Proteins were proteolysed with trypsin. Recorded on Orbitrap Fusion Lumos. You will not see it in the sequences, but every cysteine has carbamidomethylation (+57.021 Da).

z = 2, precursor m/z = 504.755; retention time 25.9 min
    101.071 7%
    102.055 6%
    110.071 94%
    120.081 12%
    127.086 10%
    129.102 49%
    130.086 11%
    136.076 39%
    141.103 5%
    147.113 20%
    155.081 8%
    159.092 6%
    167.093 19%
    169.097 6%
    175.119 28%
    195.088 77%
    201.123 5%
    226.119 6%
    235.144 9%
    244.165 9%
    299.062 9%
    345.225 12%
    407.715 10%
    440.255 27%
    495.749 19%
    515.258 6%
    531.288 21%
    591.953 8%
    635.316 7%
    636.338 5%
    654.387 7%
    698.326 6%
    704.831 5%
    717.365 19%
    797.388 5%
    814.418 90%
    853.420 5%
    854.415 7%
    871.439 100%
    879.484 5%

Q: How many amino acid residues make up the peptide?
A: Its length is 9 residues.

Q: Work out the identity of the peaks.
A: y8 871.439, imm(H) 110.071, y7 814.418, b2 195.088, y1 175.119, y5 531.288, a2 167.093, y6 717.365, precursor-H2O++ 495.749, y3 345.225, y7++ 407.715, int(GP-CO) 127.086, int(GP) 155.081, y8-NH3 854.415, imm(E) 102.055, imm(W) 159.092, y8-H2O 853.420, y7-NH3 797.388

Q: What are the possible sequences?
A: HGPWGEGLR [99%]